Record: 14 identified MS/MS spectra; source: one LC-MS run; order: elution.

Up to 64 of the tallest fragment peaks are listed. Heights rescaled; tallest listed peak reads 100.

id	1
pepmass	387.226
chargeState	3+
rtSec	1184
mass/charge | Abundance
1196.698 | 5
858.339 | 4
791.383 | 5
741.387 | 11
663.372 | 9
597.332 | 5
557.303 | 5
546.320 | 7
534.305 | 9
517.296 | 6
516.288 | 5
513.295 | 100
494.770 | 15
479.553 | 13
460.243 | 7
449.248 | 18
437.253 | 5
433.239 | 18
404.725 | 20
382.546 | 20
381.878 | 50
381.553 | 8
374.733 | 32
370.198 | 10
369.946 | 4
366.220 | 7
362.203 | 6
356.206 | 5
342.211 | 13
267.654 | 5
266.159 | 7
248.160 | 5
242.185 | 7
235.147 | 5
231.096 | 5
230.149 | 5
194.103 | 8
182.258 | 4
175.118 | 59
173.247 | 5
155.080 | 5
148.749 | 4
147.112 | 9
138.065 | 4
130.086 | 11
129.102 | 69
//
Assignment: KLKDELANTK
Posterior probability: 0.90
Theoretical neutral mass: 1158.6608 Da
Explained intensity: 23%
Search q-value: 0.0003
Observed mass: 1158.656 Da
Interpreted peaks: y1-H2O = 129.102 | y1-NH3 = 130.086 | y1 = 147.112 | y2-H2O = 230.149 | b2 = 242.185 | y2 = 248.160 | y3 = 362.203 | precursor-NH3+++ = 381.553 | y4 = 433.239 | y9++ = 516.288 | y5 = 546.320

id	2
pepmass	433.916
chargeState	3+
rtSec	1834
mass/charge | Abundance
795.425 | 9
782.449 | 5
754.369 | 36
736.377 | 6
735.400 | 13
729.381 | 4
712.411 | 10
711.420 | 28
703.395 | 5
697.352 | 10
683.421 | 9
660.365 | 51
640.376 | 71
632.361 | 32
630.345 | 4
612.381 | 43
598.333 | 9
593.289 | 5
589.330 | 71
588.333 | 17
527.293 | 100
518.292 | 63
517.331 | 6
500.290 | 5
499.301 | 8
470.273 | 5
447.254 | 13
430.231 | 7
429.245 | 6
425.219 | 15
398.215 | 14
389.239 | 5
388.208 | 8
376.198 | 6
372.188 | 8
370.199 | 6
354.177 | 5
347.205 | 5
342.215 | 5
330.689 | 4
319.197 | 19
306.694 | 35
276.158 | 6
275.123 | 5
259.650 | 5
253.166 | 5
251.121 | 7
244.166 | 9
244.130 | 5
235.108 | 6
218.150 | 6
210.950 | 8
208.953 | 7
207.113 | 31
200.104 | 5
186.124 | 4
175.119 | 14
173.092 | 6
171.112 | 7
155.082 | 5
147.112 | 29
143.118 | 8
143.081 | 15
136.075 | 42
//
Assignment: LREAGIAAAQTAK
Posterior probability: 0.99
Theoretical neutral mass: 1298.7306 Da
Explained intensity: 59%
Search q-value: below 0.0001
Observed mass: 1298.726 Da
Interpreted peaks: AA internal = 143.081 | GI-CO internal = 143.118 | y1 = 147.112 | TA-H2O internal = 155.082 | GI internal = 171.112 | TA internal = 173.092 | AQ internal = 200.104 | y2 = 218.150 | b2-NH3 = 253.166 | y5++ = 259.650 | y3 = 319.197 | y7++ = 330.689 | b7-H2O++ = 347.205 | AAQT internal = 372.188 | y4-H2O = 429.245 | y4-NH3 = 430.231 | y4 = 447.254 | b4 = 470.273 | a5 = 499.301 | y5 = 518.292 | b5 = 527.293 | y6 = 589.330 | a6 = 612.381 | b6 = 640.376 | y7 = 660.365 | a7 = 683.421 | b7 = 711.420 | b8 = 782.449

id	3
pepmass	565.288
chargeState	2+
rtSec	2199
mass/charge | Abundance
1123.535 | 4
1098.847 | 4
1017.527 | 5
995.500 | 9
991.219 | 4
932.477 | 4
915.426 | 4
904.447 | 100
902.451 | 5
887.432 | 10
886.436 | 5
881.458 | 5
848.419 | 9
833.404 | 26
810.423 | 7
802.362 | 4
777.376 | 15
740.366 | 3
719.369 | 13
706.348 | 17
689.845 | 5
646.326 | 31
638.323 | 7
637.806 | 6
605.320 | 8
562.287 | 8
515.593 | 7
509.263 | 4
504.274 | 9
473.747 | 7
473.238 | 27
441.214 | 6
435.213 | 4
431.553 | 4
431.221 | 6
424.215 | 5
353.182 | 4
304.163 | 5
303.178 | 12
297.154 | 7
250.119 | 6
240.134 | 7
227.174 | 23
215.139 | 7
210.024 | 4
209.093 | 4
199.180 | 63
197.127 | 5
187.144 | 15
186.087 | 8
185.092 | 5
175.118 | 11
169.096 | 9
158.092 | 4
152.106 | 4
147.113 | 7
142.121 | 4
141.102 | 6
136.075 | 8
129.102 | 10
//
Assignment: (ac)-AAPAAGSATSQR
Posterior probability: 0.90
Theoretical neutral mass: 1128.5523 Da
Explained intensity: 19%
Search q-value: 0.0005
Protein: Protein SGT1 homolog (Sugt1, A0A8C2MWC2)
Observed mass: 1128.561 Da
Interpreted peaks: y1-NH3 = 158.092 | y1 = 175.118 | b2 = 185.092 | y2 = 303.178 | b4 = 353.182 | b5 = 424.215 | y10++ = 473.238 | y5 = 562.287 | y7 = 706.348 | b9 = 740.366 | y8 = 777.376 | y9 = 848.419

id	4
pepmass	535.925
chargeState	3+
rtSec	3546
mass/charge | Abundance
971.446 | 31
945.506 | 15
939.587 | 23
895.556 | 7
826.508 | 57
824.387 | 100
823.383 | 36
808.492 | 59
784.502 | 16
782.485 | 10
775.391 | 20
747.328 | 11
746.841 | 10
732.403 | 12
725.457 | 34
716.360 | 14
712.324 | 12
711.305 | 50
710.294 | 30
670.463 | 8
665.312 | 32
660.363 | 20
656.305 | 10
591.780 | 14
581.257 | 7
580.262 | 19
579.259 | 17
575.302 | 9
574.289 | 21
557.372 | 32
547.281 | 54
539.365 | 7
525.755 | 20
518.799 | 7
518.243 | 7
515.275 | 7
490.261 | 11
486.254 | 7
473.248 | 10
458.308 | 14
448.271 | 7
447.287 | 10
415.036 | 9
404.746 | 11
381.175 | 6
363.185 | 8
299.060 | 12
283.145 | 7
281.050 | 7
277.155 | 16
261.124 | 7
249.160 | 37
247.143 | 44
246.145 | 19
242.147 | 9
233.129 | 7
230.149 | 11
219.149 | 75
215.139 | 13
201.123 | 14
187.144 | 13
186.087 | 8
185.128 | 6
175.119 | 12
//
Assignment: IYFDQDLHTNSPR
Posterior probability: 0.90
Theoretical neutral mass: 1604.7583 Da
Explained intensity: 15%
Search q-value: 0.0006
Observed mass: 1604.753 Da
Interpreted peaks: y1 = 175.119 | a2 = 249.160 | b2 = 277.155 | y4 = 473.248 | y9-NH3++ = 525.755 | y5 = 574.289 | y10++ = 591.780 | y11-H2O++ = 656.305 | y11++ = 665.312 | y12++ = 746.841
Apparently also in the isolation window: TKPYIQVDIGGGQTK (3+), giving b2 = 230.149 | y5 = 490.261 | y6 = 547.281 | y7 = 660.363 | y8 = 775.391 | b8 = 945.506

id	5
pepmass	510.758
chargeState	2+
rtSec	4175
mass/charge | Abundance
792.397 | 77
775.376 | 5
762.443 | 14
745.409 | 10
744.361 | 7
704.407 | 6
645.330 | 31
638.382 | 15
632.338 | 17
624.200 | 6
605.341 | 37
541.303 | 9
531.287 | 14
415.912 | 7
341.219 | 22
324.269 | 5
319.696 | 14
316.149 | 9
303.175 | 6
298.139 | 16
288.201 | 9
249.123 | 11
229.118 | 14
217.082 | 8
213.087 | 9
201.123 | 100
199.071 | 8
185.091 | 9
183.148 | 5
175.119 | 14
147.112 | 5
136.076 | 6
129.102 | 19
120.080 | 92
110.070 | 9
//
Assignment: DIFNNEIR
Posterior probability: 0.99
Theoretical neutral mass: 1019.5036 Da
Explained intensity: 55%
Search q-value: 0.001
Protein: Mixed lineage kinase domain-like (Mlkl, G3I373)
Observed mass: 1019.501 Da
Interpreted peaks: imm F = 120.080 | y1 = 175.119 | a2 = 201.123 | b2 = 229.118 | y2 = 288.201 | y4 = 531.287 | y5 = 645.330 | y6-NH3 = 775.376 | y6 = 792.397

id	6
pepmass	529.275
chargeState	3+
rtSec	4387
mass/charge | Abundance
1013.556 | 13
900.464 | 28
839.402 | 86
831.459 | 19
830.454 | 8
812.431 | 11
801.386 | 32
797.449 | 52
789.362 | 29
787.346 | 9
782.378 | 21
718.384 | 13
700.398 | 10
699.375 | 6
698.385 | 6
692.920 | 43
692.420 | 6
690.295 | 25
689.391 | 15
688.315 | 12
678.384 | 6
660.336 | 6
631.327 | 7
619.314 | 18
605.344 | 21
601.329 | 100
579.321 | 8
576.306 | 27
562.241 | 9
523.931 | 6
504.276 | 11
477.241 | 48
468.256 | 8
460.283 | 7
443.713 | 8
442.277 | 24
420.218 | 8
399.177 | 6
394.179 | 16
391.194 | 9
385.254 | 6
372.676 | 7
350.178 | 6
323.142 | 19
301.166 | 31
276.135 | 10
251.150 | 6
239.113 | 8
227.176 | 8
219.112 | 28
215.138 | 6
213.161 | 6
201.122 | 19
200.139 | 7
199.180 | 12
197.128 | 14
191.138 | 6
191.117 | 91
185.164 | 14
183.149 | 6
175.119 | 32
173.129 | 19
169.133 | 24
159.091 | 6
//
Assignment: GGHFYQVPVPLTDR
Posterior probability: 0.99
Theoretical neutral mass: 1584.8049 Da
Explained intensity: 27%
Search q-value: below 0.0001
Observed mass: 1584.803 Da
Interpreted peaks: y1 = 175.119 | y5++ = 301.166 | y3 = 391.194 | b4 = 399.177 | b8++ = 443.713 | y4 = 504.276 | b5 = 562.241 | y5 = 601.329 | b6 = 690.295 | y6 = 700.398 | b7 = 789.362 | y7 = 797.449

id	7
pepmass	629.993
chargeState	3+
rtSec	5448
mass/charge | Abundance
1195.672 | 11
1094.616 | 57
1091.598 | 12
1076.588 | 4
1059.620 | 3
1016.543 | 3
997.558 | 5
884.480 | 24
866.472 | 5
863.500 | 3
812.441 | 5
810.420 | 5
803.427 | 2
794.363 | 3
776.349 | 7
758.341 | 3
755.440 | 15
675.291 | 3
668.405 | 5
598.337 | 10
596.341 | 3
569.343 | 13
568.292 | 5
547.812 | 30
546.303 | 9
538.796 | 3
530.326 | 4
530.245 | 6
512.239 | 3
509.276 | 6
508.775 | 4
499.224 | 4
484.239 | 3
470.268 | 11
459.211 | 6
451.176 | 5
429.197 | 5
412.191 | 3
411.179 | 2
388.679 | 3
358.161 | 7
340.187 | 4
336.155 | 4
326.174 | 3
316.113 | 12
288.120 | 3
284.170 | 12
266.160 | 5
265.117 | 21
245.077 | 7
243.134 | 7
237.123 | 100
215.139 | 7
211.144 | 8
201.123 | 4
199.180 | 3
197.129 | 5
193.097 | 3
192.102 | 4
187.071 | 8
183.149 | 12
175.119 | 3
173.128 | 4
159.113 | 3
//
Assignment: TYADELTPIESVVSVHK
Posterior probability: 0.99
Theoretical neutral mass: 1886.9626 Da
Explained intensity: 79%
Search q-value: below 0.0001
Protein: NADH dehydrogenase [ubiquinone] iron-sulfur protein 3, mitochondrial (Ndufs3, G3GYL3)
Observed mass: 1886.957 Da
Interpreted peaks: PI-CO internal = 183.149 | AD internal = 187.071 | LT-H2O internal = 197.129 | PI internal = 211.144 | LT internal = 215.139 | a2 = 237.123 | EL internal = 243.134 | DE internal = 245.077 | b2 = 265.117 | y2-H2O = 266.160 | y2 = 284.170 | ADE internal = 316.113 | b3 = 336.155 | PIE internal = 340.187 | DEL internal = 358.161 | ADEL internal = 429.197 | b4 = 451.176 | DELT internal = 459.211 | y4 = 470.268 | y10++ = 547.812 | y5 = 569.343 | y11++ = 598.337 | y6 = 668.405 | b6-H2O = 675.291 | y7 = 755.440 | b7-H2O = 776.349 | b7 = 794.363 | y15-H2O++ = 803.427 | y15++ = 812.441 | y8-H2O = 866.472 | y8 = 884.480 | y9 = 997.558 | y10 = 1094.616 | y11 = 1195.672

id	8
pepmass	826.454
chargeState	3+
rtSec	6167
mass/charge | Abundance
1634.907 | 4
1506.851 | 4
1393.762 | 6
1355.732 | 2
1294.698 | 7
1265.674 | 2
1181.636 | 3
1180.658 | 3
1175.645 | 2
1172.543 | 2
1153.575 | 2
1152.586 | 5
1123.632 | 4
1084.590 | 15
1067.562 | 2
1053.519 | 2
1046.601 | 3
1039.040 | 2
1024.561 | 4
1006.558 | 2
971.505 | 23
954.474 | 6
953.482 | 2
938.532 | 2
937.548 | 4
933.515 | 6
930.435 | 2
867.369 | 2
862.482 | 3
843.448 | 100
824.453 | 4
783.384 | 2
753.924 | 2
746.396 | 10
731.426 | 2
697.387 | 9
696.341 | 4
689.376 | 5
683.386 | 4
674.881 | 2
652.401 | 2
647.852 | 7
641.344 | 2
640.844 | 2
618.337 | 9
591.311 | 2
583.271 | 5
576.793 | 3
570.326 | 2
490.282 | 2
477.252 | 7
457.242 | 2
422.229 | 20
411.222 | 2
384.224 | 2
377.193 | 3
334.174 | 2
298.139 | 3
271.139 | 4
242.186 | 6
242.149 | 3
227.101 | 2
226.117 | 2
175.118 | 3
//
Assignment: LKPEALGDISVGNVLQPGAGAIMAR
Posterior probability: 0.99
Theoretical neutral mass: 2476.3472 Da
Explained intensity: 79%
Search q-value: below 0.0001
Observed mass: 2476.340 Da
Interpreted peaks: y1 = 175.118 | QP internal = 226.117 | PE internal = 227.101 | LQ internal = 242.149 | b2 = 242.186 | VGN internal = 271.139 | PEA internal = 298.139 | y3 = 377.193 | GNVL internal = 384.224 | PEAL internal = 411.222 | y9++ = 422.229 | y4 = 490.282 | PEALGD internal = 583.271 | y6 = 618.337 | y13-NH3++ = 640.844 | y13-NH3++ 13C = 641.344 | b13++ = 647.852 | b6 = 652.401 | y7 = 689.376 | b14++ = 697.387 | y8 = 746.396 | b15++ = 753.924 | b8 = 824.453 | y9 = 843.448 | y10-NH3 = 954.474 | y10 = 971.505 | b10-H2O = 1006.558 | b10 = 1024.561 | y11-NH3 = 1067.562 | y11 = 1084.590 | b11 = 1123.632 | b12 = 1180.658 | b13 = 1294.698 | b14 = 1393.762 | b15 = 1506.851 | b16 = 1634.907

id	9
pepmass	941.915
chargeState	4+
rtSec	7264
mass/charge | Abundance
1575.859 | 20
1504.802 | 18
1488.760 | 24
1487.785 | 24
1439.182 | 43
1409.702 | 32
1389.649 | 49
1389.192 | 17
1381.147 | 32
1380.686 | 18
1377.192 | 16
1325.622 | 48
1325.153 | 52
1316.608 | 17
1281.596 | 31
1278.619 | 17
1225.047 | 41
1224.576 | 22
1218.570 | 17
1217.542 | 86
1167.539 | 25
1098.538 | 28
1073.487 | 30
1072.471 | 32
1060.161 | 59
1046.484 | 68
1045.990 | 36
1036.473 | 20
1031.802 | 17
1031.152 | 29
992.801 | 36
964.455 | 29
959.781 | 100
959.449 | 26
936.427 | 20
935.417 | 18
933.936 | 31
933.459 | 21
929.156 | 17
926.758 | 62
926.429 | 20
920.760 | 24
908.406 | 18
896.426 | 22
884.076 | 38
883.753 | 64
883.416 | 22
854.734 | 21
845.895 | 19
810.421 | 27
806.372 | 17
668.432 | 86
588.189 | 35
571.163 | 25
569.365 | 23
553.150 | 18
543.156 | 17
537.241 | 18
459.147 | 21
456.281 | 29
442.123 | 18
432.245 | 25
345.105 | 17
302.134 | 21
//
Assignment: DDNNESDVVESLDEIYHTGTFAQIHEMQDLGDK
Posterior probability: 0.90
Theoretical neutral mass: 3763.6432 Da
Explained intensity: 32%
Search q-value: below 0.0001
Protein: Lon protease homolog, mitochondrial (Lonp1, A0A9J7G0I4)
Observed mass: 3763.631 Da
Interpreted peaks: y3-NH3 = 302.134 | b3 = 345.105 | y4 = 432.245 | b4-NH3 = 442.123 | b4 = 459.147 | b5-NH3 = 571.163 | b5 = 588.189 | y7 = 806.372 | y23+++ = 883.416 | y23+++ 13C = 883.753 | y24+++ = 926.429 | y24+++ 13C = 926.758 | y8 = 935.417 | y8 13C = 936.427 | y25+++ = 959.449 | y17++ = 964.455 | y18++ = 1045.990 | y18++ 13C = 1046.484 | y9 = 1072.471 | y10-H2O = 1167.539 | y21++ = 1224.576

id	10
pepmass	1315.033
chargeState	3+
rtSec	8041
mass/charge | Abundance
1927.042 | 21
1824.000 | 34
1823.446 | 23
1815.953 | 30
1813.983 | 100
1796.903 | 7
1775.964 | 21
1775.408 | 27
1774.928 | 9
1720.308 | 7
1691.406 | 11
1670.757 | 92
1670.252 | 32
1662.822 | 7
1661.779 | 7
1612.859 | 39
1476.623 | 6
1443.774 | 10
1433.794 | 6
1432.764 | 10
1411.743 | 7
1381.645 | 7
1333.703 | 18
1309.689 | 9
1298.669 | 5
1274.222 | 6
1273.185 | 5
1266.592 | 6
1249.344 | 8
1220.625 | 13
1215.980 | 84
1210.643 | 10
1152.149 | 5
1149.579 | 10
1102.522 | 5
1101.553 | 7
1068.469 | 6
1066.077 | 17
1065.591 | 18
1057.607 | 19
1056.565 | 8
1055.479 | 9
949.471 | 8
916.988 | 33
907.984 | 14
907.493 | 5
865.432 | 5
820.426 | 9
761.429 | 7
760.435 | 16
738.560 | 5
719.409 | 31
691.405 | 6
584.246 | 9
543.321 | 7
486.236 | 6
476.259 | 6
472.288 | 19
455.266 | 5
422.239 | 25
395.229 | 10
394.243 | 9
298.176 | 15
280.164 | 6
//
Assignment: TPVPPAGVPLQPEDLEFTKLPNGLVIASLENYAPLSR
Posterior probability: 0.90
Theoretical neutral mass: 3942.1143 Da
Explained intensity: 54%
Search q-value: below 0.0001
Protein: Cytochrome b-c1 complex subunit 2, mitochondrial (LOC100750822, G3IGA2)
Observed mass: 3942.077 Da
Interpreted peaks: b3-H2O = 280.164 | b3 = 298.176 | b4 = 395.229 | PPAGV internal = 422.239 | y4-NH3 = 455.266 | y4 = 472.288 | y5 = 543.321 | b8 = 719.409 | y7 = 820.426 | y17++ = 907.493 | y8 = 949.471 | b20-H2O++ = 1056.565 | b11 = 1057.607 | b20++ = 1065.591 | y10 = 1149.579 | y21++ = 1152.149 | y34+++ = 1215.980 | y11 = 1220.625 | y23++ = 1273.185 | y12 = 1333.703 | y13 = 1432.764 | y26++ = 1443.774 | y29++ = 1612.859 | y33++ = 1774.928 | b34-H2O++ = 1775.964 | y17 = 1813.983 | y34++ = 1823.446 | y18 = 1927.042

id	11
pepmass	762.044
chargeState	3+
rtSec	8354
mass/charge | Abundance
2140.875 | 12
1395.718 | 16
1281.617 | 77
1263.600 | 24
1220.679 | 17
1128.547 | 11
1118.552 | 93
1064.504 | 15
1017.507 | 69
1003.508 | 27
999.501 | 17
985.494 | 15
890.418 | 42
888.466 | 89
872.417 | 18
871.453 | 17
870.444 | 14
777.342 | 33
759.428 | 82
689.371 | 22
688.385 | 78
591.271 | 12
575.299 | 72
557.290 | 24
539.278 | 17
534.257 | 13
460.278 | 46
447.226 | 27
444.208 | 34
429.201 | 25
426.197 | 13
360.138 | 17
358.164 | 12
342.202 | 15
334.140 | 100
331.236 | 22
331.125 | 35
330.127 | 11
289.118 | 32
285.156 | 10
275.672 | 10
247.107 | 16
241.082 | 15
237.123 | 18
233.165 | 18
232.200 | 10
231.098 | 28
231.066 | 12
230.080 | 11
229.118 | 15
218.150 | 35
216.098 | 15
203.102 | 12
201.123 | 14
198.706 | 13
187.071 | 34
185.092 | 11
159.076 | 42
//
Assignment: DAFLSQDLLYTEEALDEIAK
Posterior probability: 0.99
Theoretical neutral mass: 2283.1158 Da
Explained intensity: 79%
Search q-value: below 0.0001
Observed mass: 2283.110 Da
Interpreted peaks: a2 = 159.076 | b2 = 187.071 | y2-NH3 = 201.123 | TE-CO internal = 203.102 | SQ internal = 216.098 | y2 = 218.150 | DL internal = 229.118 | TE internal = 231.098 | EEA internal = 330.127 | SQD internal = 331.125 | y3 = 331.236 | b3 = 334.140 | DLL internal = 342.202 | TEE internal = 360.138 | LSQD internal = 444.208 | b4 = 447.226 | y4 = 460.278 | b5 = 534.257 | y5-H2O = 557.290 | y5 = 575.299 | y6 = 688.385 | y7 = 759.428 | b7 = 777.342 | y8-H2O = 870.444 | y8-NH3 = 871.453 | b8-H2O = 872.417 | y8 = 888.466 | b8 = 890.418 | b9-H2O = 985.494 | y9-H2O = 999.501 | b9 = 1003.508 | y9 = 1017.507 | y10 = 1118.552 | y11-H2O = 1263.600 | y11 = 1281.617

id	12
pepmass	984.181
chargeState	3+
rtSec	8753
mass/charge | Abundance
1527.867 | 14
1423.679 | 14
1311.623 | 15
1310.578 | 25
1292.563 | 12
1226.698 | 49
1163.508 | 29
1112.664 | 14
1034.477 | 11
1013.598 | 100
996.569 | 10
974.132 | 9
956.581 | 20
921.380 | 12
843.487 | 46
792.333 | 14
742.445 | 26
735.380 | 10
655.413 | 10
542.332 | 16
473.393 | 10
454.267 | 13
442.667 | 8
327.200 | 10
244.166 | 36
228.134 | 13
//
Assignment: GLTDEFEELEFLSTINVGLTSIANLPK
Posterior probability: 0.99
Theoretical neutral mass: 2949.5223 Da
Explained intensity: 90%
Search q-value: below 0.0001
Observed mass: 2949.521 Da
Interpreted peaks: IN internal = 228.134 | y2 = 244.166 | INV internal = 327.200 | y4-NH3 = 454.267 | y5 = 542.332 | y6 = 655.413 | y7 = 742.445 | b7 = 792.333 | y8 = 843.487 | b8 = 921.380 | y9 = 956.581 | y10-NH3 = 996.569 | y10 = 1013.598 | b9 = 1034.477 | y11 = 1112.664 | b10 = 1163.508 | y12 = 1226.698 | b11-H2O = 1292.563 | b11 = 1310.578 | b12 = 1423.679 | y15 = 1527.867

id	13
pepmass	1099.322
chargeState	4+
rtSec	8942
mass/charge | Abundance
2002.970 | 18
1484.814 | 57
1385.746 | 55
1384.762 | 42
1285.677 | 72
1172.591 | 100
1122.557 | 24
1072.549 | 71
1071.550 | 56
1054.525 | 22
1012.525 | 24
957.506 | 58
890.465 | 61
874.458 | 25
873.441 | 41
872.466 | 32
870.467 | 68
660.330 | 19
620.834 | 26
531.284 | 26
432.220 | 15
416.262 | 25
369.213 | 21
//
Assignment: LAELNSYVPVTAYTGPLVEDFLSGFQVVVLTNSPLEDQLR
Posterior probability: 0.90
Theoretical neutral mass: 4393.2733 Da
Explained intensity: 74%
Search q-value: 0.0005
Protein: Ubiquitin-like modifier-activating enzyme 1 (Uba1, G3IBG3)
Observed mass: 4393.259 Da
Interpreted peaks: PVTA internal = 369.213 | y3 = 416.262 | y4 = 531.284 | y5 = 660.330 | y7 = 870.467 | b8-H2O = 872.466 | b8-NH3 = 873.441 | b8 = 890.465 | y8 = 957.506 | y9-NH3 = 1054.525 | y9 = 1071.550 | y9 13C = 1072.549 | y10 = 1172.591 | y11 = 1285.677 | y12 = 1384.762

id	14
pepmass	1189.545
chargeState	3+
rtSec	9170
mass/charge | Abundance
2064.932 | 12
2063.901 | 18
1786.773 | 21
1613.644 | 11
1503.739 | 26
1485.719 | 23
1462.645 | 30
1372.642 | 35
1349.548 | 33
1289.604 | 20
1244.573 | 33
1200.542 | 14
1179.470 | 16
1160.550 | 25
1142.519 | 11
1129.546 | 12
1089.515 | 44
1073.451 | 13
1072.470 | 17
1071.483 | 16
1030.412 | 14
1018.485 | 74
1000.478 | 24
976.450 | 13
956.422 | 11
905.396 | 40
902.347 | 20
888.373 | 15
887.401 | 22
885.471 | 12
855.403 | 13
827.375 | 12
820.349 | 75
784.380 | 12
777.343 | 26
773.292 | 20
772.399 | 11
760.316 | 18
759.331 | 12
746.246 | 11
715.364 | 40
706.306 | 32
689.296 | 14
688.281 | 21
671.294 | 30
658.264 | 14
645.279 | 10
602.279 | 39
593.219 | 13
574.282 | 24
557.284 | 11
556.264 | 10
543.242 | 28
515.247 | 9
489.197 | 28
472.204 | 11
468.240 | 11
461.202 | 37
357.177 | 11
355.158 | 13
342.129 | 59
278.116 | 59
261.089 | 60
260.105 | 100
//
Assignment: SFDDQLAQIAAETLPEDFILGLEDDPDSSGVQM
Posterior probability: 0.90
Theoretical neutral mass: 3565.6294 Da
Explained intensity: 68%
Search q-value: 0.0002
Observed mass: 3565.613 Da
Interpreted peaks: y2-H2O = 260.105 | y2-NH3 = 261.089 | y2 = 278.116 | PED internal = 342.129 | DQL internal = 357.177 | DDQL internal = 472.204 | PEDF internal = 489.197 | PDSSGV internal = 543.242 | b5 = 593.219 | PEDFI internal = 602.279 | b6-H2O = 688.281 | b6 = 706.306 | PEDFIL internal = 715.364 | b7-H2O = 759.331 | b7-NH3 = 760.316 | b7 = 777.343 | y8 = 820.349 | b8-H2O = 887.401 | b8-NH3 = 888.373 | b8 = 905.396 | b9-H2O = 1000.478 | b9 = 1018.485 | b10 = 1089.515 | b11 = 1160.550 | y11 = 1179.470 | b12 = 1289.604 | y13 = 1349.548 | b13-H2O = 1372.642 | y14 = 1462.645 | b14-H2O = 1485.719 | b14 = 1503.739 | y19 = 2063.901

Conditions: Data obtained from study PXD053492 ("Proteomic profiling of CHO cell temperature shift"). organism=Cricetulus griseus. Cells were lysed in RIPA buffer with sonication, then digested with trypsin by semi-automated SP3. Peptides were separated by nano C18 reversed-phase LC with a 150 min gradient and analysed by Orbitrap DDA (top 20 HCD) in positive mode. The sample: strain: CHO-K1 (monoclonal antibody producing); material: cells; medium: SFM-II; treatment: temperature shift to 31 °C. The digest was prepared with trypsin. Measured on Orbitrap Eclipse (HCD).